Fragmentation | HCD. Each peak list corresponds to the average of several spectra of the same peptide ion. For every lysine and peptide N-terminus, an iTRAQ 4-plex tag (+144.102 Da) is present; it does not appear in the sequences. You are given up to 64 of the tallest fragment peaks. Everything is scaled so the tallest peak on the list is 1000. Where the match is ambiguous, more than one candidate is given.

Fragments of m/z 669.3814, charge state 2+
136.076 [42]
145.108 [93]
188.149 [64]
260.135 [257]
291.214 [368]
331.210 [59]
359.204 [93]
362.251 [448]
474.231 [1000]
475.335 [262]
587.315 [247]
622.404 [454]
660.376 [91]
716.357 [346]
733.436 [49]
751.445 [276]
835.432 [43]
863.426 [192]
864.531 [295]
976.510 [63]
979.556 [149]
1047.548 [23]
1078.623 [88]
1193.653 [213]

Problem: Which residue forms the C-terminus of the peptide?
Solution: Lysine [K].

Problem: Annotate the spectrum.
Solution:
145.11  cleaved tag
260.14  b1
291.21  y1
331.21  a2
359.20  b2
362.25  y2
474.23  b3
475.34  y3
587.32  b4
622.40  y4
660.38  precursor-H2O²⁺
716.36  b5
733.44  y5-H2O
751.45  y5
835.43  a6
863.43  b6
864.53  y6
976.51  b7
979.56  y7
1047.55  b8
1078.62  y8

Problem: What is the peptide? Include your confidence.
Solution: DVDLEFLAK 0.99